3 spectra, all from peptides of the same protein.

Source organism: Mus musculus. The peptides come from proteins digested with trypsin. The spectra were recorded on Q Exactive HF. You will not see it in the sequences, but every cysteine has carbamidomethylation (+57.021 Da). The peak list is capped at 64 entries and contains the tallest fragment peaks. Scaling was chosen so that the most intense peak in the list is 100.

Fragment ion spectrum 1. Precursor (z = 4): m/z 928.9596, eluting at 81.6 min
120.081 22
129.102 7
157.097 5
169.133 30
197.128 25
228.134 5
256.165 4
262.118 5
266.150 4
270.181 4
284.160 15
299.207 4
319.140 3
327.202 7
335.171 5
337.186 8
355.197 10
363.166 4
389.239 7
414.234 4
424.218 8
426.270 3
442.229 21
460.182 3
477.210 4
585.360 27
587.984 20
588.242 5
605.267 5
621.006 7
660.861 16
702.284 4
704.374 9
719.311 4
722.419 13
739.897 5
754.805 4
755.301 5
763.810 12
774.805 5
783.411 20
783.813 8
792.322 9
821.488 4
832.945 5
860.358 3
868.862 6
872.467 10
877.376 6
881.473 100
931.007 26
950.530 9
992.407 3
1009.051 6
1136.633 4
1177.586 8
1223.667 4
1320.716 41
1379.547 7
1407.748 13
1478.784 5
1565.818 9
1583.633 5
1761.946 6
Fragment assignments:
mz,ion
389.239,y_3 +LEK
585.360,y_5 +PV
722.419,y_6 +H
821.488,y_7 +V
950.530,y_8 +E
1136.633,y_10 +SV
1223.667,y_11 +S
1320.716,y_12 +P
660.861,y_12^2+
1407.748,y_13 +S
704.374,y_13^2+
1478.784,y_14 +A
739.897,y_14^2+
1565.818,y_15 +S
783.411,y_15^2+
832.945,y_16^2+ +V
1761.946,y_17 +P
881.473,y_17^2+
587.984,y_17^3+
931.007,y_18^2+ +V
621.006,y_18^3+
1009.051,y_20^2+ +GV
363.166,b_4
477.210,b_5 +N
605.267,b_6 +Q
719.311,b_7 +N
992.407,b_10 +N(deam)GT
1379.547,b_14
1583.633,b_16 +FG
129.102,y_1-H2O
872.467,y_17-H2O^2+
460.182,b_5-NH3
588.242,b_6-NH3
702.284,b_7-NH3
335.171,a_4
157.097,internal-GV
169.133,internal-VP-CO
197.128,internal-VP
228.134,internal-GLG
256.165,internal-GVV
262.118,internal-FN
266.150,internal-PVS-H2O
270.181,internal-LGV
284.160,internal-PVS
319.140,internal-GFN
327.202,internal-GLGV
355.197,internal-PVSA
442.229,internal-PVSAS
120.081,imm. F
Peptide candidates: {"GTGFNQNN(deam)GTGSENFGLGVVPVSASPSSVEVHPVLEK": 0.85}

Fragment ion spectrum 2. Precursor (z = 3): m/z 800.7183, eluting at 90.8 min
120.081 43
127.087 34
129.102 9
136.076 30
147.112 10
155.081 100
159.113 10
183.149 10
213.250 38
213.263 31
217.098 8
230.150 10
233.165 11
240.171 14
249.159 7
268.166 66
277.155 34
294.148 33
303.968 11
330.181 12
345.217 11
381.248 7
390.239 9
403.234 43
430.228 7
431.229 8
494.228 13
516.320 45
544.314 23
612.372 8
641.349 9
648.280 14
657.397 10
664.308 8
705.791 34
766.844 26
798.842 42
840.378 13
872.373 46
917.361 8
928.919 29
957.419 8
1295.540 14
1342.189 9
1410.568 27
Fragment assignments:
mz,ion
147.112,y_1 +K
294.148,y_2 +M(ox)
494.228,y_4 +AE
957.419,y_8
1295.540,y_12
648.280,y_12^2+
1410.568,y_13 +N(deam)
705.791,y_13^2+
798.842,y_15^2+ +SV
872.373,y_16^2+ +F
928.919,y_17^2+ +L
155.081,b_2 +GP
268.166,b_3 +L
431.229,b_4 +Y
544.314,b_5 +L
657.397,b_6 +L
129.102,y_1-H2O
230.150,y_2-CH4SO
430.228,y_4-CH4SO
766.844,y_15-CH4SO^2+
840.378,y_16-CH4SO^2+
127.087,a_2
240.171,a_3
403.234,a_4
516.320,a_5
249.159,internal-LY-CO
277.155,internal-LY
390.239,internal-LYL
120.081,imm. F
136.076,imm. Y
Peptide candidates: {"GPLYLLFSVN(deam)GSGHFCGVAEM(ox)K": 0.99}

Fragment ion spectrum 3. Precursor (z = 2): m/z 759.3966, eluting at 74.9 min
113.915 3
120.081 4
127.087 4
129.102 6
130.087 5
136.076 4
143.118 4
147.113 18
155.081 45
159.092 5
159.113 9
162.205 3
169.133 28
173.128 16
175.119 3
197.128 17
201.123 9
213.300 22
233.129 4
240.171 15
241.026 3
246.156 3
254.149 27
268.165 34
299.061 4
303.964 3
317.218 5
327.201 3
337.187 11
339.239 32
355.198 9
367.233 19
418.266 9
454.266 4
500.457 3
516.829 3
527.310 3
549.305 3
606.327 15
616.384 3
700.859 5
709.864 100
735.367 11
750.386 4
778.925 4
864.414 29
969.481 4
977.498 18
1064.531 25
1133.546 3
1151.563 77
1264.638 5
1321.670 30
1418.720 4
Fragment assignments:
mz,ion
147.113,y_1 +K
317.218,y_3 +GL
418.266,y_4 +T
549.305,y_5 +M
606.327,y_6 +G
735.367,y_7 +Q(deam)
864.414,y_8 +E
977.498,y_9 +I
1064.531,y_10 +S
1151.563,y_11 +S
1264.638,y_12 +I
1321.670,y_13 +G
1418.720,y_14 +P
709.864,y_14^2+
197.128,b_2 +VP
254.149,b_3 +G
367.233,b_4 +I
454.266,b_5 +S
969.481,b_10
129.102,y_1-H2O
130.087,y_1-NH3
1133.546,y_11-H2O
700.859,y_14-H2O^2+
169.133,a_2
339.239,a_4
750.386,p-H2O^2+
127.087,internal-PG-CO
155.081,internal-PG
173.128,internal-IS-CO
201.123,internal-IS
268.165,internal-PGI
355.198,internal-PGIS
Peptide candidates: {"VPGISSIEQ(deam)GMTGLK": 0.99}

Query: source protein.
YTH domain-containing family protein 3 (Ythdf3, Q8BYK6).

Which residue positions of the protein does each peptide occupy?
VPGISSIEQGMTGLK (181-195), GTGFNQNNGTGSENFGLGVVPVSASPSSVEVHPVLEK (361-397), GPLYLLFSVNGSGHFCGVAEMK (459-480).

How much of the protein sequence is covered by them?
The covered part amounts to 74 of 585 residues (13%).